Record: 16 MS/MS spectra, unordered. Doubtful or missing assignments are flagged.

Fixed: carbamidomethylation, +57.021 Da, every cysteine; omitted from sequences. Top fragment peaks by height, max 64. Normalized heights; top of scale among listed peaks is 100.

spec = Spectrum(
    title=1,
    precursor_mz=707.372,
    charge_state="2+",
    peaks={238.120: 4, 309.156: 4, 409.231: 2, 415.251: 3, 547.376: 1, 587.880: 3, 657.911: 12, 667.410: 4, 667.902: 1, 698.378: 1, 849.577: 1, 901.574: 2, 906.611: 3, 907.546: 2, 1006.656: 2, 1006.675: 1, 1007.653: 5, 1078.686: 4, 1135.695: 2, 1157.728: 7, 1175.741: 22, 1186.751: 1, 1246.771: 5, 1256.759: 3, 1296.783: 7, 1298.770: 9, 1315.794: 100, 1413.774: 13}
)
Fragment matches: none
First choice: unassigned

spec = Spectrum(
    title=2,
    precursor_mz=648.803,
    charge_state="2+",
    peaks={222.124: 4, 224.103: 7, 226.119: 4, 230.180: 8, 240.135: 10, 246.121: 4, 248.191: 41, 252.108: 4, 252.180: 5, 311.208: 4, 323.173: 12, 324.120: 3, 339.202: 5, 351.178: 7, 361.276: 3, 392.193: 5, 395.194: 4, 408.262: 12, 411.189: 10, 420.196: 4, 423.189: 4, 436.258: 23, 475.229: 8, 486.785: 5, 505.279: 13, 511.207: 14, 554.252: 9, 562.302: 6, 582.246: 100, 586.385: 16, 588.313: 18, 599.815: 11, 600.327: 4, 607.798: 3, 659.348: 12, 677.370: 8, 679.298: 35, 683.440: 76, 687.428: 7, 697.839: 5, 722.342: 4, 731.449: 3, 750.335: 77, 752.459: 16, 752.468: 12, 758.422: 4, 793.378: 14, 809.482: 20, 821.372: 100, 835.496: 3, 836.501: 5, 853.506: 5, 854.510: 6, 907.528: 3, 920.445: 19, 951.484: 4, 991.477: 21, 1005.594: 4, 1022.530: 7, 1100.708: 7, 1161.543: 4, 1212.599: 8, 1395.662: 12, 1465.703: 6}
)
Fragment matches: none
First choice: not identified

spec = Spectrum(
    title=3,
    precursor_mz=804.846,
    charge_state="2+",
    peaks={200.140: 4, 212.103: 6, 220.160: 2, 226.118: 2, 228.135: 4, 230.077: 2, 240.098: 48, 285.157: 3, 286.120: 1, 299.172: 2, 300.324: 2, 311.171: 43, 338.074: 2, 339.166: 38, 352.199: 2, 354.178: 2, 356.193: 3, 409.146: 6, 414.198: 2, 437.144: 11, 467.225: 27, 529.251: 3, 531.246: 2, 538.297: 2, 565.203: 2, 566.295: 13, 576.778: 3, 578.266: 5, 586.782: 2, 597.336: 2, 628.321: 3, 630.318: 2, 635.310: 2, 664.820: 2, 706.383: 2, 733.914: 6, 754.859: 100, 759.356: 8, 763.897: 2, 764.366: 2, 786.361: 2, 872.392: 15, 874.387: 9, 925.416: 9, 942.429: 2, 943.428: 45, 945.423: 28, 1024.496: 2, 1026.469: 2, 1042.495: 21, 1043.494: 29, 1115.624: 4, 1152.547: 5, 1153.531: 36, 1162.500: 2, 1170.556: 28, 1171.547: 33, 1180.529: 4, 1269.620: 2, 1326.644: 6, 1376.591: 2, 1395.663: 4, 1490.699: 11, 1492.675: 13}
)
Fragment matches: none
First choice: no confident match

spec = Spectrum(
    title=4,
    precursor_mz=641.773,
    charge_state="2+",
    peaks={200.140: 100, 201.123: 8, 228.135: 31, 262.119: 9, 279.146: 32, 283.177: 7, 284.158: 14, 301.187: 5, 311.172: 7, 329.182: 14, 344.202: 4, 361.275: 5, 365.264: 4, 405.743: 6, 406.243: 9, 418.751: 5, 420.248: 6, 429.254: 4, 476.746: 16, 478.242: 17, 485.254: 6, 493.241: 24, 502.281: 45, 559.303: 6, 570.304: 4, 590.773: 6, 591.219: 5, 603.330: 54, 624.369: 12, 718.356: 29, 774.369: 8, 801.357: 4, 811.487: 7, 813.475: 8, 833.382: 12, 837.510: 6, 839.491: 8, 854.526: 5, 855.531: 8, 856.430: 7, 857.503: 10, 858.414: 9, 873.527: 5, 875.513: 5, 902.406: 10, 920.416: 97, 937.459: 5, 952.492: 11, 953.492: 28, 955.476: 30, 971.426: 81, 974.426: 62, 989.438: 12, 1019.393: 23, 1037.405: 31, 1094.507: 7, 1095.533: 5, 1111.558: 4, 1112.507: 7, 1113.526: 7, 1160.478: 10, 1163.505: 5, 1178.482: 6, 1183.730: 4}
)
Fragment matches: none
First choice: no peptide assigned

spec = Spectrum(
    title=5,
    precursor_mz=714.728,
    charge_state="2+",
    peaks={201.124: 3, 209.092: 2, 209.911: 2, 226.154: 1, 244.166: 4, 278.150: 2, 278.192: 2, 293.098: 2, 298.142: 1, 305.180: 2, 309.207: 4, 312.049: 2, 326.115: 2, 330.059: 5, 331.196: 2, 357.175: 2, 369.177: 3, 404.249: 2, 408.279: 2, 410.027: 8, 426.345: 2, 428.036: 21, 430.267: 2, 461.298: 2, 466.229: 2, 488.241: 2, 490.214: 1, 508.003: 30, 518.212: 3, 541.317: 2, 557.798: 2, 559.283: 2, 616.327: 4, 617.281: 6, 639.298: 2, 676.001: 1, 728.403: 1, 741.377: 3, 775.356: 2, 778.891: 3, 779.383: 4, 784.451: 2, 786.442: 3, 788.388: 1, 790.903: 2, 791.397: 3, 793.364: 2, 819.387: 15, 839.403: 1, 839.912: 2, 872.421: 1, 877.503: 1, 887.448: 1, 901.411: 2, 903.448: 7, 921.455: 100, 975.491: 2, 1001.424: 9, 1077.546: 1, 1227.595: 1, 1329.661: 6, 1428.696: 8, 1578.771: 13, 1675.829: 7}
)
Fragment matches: none
First choice: none found

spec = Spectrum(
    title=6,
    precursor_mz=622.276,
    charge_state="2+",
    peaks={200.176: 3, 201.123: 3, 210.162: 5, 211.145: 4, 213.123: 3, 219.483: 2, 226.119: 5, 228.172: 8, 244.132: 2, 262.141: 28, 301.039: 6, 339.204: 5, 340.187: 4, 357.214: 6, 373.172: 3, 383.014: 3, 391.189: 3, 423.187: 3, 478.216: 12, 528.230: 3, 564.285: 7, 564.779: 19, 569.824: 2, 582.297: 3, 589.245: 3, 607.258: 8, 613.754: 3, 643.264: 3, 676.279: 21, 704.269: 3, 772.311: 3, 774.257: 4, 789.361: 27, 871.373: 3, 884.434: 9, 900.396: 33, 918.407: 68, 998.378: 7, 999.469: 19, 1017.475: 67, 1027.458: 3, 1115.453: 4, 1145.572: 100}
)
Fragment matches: 391.189 (y3), 900.396 (y7), 999.469 (y8), 373.172 (y3-H2O), 613.754 (prec-NH3^2+)
First choice: EDVTS(ph)KLDEK (long shot); EDVT(ph)SKLEDK (long shot); EDVT(ph)SKLDEK (long shot)

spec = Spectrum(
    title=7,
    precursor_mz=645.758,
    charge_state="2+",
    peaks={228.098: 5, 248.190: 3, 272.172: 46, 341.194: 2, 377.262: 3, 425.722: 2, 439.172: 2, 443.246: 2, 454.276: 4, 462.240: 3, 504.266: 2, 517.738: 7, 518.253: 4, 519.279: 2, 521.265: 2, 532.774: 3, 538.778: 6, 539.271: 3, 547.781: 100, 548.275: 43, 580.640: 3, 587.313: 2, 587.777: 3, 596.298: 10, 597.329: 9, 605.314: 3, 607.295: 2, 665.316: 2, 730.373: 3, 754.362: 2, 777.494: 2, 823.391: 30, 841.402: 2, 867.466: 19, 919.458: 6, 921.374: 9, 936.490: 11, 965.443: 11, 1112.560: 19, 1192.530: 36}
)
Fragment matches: none
First choice: no confident match

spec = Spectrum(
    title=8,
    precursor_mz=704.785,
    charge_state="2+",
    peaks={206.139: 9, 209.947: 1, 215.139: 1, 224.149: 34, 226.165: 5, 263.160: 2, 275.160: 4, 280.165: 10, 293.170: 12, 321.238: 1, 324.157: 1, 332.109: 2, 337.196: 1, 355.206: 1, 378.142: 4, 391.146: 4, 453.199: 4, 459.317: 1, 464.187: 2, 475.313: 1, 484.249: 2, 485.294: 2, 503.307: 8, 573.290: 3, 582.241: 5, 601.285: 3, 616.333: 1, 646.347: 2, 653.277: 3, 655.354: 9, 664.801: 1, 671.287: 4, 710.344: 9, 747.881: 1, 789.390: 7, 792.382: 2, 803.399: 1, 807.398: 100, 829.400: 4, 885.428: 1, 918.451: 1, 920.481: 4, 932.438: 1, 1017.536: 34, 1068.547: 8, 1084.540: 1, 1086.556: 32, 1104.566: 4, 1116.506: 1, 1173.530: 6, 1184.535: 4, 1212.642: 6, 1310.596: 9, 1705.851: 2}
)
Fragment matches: none
First choice: no peptide assigned

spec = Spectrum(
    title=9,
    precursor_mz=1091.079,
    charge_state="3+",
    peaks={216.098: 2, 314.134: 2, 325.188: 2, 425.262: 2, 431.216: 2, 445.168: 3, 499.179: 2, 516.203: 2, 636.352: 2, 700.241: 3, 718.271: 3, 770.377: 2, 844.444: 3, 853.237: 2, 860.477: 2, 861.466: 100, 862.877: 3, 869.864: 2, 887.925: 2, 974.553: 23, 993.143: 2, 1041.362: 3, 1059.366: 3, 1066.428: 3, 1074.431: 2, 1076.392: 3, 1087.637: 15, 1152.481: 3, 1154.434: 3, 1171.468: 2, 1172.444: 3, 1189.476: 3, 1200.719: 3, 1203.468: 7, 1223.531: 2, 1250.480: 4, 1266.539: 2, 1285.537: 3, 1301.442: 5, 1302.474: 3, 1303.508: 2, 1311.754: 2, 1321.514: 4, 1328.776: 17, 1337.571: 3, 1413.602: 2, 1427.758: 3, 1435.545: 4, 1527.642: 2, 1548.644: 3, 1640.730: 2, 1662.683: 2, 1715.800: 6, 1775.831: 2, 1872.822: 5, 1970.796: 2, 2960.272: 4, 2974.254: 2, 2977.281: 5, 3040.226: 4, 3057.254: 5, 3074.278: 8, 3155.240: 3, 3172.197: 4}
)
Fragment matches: 1076.392 (b10), 1074.431 (y9-NH3), 1059.366 (b10-NH3), 1302.474 (b12-H2O)
First choice: NGEEGMDIDDPFS(ph)GFPMGM(ox)GGFT(ph)NVNFGR (long shot); NGEEGMDIDDPFS(ph)GFPM(ox)GMGGFT(ph)NVNFGR (long shot)

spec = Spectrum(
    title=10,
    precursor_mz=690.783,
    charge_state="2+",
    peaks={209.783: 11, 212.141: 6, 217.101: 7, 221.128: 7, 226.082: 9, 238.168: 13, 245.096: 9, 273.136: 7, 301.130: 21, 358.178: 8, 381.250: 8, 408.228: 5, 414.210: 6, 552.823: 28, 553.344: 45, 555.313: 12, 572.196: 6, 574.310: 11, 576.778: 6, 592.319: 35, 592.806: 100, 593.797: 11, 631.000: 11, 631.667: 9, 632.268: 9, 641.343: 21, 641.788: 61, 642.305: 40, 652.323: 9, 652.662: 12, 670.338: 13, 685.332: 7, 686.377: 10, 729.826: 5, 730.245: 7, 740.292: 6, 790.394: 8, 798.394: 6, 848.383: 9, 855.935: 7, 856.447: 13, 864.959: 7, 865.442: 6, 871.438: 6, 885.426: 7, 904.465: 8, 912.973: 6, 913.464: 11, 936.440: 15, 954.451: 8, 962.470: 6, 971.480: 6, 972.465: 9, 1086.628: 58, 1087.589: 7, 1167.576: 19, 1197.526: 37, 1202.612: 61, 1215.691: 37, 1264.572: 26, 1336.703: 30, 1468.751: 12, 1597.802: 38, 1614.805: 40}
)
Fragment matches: none
First choice: unidentified

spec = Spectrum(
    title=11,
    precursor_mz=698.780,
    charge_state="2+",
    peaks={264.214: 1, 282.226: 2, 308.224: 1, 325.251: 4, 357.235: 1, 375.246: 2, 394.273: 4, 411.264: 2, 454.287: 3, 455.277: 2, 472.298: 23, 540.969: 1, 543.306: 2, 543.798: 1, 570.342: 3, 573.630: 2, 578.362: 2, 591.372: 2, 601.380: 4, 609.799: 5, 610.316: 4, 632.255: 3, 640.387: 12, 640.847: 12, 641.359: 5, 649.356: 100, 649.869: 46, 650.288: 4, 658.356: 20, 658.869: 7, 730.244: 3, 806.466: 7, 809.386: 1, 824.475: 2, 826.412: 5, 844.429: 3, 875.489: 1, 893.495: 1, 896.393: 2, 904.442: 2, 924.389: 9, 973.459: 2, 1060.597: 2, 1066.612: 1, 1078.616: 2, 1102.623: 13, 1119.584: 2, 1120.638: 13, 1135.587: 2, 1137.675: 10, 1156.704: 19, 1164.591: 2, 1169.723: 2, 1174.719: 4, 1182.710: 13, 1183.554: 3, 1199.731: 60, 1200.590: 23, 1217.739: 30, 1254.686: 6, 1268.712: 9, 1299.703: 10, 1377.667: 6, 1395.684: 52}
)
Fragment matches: none
First choice: unidentified

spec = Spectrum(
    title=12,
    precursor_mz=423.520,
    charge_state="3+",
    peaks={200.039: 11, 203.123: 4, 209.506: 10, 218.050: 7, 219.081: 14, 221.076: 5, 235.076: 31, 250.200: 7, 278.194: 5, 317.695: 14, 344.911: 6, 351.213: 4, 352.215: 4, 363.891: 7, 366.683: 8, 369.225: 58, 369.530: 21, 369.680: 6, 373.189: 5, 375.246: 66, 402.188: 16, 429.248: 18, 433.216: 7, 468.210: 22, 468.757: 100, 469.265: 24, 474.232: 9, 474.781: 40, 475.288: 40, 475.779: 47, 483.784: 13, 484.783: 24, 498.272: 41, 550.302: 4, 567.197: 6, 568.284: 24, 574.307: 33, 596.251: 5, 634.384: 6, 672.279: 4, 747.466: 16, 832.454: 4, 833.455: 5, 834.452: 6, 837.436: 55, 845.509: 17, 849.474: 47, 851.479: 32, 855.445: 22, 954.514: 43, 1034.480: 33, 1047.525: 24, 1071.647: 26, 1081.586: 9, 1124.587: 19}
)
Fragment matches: none
First choice: no confident match

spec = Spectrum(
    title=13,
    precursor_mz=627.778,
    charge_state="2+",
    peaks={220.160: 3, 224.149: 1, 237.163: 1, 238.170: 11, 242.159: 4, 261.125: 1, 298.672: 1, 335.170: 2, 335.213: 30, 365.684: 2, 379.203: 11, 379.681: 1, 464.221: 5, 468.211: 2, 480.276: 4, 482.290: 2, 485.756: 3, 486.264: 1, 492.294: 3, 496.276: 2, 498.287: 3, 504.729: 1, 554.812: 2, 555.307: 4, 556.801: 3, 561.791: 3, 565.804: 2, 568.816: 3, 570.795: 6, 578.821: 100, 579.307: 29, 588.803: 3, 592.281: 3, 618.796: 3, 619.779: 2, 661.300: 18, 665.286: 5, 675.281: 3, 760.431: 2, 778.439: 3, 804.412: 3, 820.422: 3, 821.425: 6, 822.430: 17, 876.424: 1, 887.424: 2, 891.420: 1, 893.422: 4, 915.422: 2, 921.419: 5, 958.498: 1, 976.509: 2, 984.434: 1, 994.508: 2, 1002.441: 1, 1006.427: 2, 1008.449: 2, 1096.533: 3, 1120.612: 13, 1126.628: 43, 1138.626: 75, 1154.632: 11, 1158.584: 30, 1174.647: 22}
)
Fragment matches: none
First choice: no peptide assigned

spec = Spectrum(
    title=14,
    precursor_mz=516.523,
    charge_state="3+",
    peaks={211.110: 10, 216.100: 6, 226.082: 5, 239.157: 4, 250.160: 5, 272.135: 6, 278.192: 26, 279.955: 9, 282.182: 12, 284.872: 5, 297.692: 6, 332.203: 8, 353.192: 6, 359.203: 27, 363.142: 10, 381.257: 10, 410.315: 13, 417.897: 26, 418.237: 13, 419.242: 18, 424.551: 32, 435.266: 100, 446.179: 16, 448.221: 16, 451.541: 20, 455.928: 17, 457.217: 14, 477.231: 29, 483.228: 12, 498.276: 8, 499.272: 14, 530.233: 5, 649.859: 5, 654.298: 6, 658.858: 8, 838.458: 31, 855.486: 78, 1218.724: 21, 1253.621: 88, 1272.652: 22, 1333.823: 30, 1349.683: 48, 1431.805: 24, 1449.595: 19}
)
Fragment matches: none
First choice: no peptide assigned

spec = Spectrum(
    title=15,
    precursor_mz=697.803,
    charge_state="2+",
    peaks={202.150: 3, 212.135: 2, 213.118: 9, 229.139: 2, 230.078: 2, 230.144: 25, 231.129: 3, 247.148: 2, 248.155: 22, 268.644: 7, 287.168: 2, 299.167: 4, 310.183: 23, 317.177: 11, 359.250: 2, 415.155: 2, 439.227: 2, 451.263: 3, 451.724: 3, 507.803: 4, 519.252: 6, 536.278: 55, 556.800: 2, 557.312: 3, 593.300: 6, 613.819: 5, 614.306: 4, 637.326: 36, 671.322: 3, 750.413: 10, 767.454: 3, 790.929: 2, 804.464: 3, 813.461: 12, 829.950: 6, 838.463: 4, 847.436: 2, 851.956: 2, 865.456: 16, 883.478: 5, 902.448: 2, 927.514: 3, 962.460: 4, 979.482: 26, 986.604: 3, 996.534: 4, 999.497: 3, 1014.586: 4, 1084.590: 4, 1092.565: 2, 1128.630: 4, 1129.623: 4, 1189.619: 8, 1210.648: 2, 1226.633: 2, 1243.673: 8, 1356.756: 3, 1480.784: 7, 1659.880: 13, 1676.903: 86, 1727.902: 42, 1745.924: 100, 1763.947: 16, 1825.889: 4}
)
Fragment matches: none
First choice: no reliable match

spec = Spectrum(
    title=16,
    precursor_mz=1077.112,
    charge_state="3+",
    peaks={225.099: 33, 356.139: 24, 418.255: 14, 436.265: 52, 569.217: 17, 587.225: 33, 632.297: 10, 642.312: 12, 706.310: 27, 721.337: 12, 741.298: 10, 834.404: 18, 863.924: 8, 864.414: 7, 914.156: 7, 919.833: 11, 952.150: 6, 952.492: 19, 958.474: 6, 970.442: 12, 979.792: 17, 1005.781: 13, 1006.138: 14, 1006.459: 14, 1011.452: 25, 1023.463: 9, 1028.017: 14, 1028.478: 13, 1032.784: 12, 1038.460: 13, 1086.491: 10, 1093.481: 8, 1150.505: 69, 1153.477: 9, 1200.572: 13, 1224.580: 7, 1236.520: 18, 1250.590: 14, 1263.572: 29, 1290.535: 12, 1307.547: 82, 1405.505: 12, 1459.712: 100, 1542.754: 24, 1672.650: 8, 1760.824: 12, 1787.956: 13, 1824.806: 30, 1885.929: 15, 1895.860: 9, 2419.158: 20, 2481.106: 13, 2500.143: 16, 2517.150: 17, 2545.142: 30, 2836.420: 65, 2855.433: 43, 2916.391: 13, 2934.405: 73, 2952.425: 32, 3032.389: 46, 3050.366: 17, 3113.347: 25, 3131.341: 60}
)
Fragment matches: 706.310 (y6), 834.404 (y7), 1093.481 (y10), 1150.505 (y11), 632.297 (y12^2+), 1459.712 (y14), 1824.806 (y17), 1895.860 (y18), 225.099 (b2), 356.139 (b3), 587.225 (b6), 741.298 (b8), 1153.477 (b13), 1405.505 (b15), 642.312 (y6-CH4SO), 1542.754 (y15-H3PO4), 863.924 (y17-H3PO4^2+), 2545.142 (y26-H3PO4), 569.217 (b6-H2O), 1236.520 (b14-H3PO4), 1307.547 (b15-H3PO4), 1672.650 (b18-H3PO4)
First choice: SHMSGSPGPGGSNT(ph)APST(ph)PVIGGSDKPGM(ox)EEK (toss-up); SHMSGSPGPGGS(ph)NTAPST(ph)PVIGGSDKPGM(ox)EEK (long shot); SHMSGSPGPGGSNT(ph)APS(ph)TPVIGGSDKPGM(ox)EEK (long shot)

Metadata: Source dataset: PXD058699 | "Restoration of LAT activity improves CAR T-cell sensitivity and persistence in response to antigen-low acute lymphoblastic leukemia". Sample from Homo sapiens. The study asks why CD22BBz CAR T-cells respond poorly to antigen-low leukemia, using SILAC phosphoproteomics. CD22BBz CAR Jurkat cells were co-incubated for 15 minutes with NALM6 cells expressing wild-type or low CD22. Heavy and light CAR-Jurkat cells were mixed per replicate, with label-flip in two of four replicates. Enzymatic digestion was performed using trypsin. What were the spectra measured on? Q Exactive HF-X. Processing: isotope clusters collapsed and converted to charge 1; other peaks left as measured.